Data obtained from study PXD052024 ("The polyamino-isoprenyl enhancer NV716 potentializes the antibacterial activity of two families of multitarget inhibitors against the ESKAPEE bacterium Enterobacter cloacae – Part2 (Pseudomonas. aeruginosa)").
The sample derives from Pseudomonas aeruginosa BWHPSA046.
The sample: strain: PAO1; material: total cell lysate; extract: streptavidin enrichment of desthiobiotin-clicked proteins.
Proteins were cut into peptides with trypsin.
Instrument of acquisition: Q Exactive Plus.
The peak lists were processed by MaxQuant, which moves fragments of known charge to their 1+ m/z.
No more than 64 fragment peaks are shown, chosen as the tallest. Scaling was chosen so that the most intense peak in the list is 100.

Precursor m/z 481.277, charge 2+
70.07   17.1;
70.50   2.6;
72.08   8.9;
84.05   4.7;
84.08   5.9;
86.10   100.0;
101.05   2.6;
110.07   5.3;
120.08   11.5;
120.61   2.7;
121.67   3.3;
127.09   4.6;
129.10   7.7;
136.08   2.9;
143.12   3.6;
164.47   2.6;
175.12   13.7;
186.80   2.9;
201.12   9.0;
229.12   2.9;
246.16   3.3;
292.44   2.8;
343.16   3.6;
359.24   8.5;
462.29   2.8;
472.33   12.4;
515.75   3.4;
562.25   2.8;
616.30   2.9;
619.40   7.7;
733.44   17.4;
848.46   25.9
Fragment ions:
* 175.12 = y1
* 246.16 = y2
* 359.24 = y3
* 472.33 = y4
* 619.40 = y5
* 733.44 = y6
* 848.46 = y7
* 229.12 = b2
* 343.16 = b3
* 201.12 = a2
* 86.10 = immonium L/I
* 120.08 = immonium F
Best match: IDNFLIAR
P(correct): 99%
Other candidates: -
Mods: none; Bond coverage: 7 of 7; Protein: Ribosomal large subunit pseudouridine synthase C (rluC, Q9HZM9); Protein positions: 25-32; Organism: Pseudomonas aeruginosa; Measured neutral mass: 960.539 Da; Order not shown by the fragments: none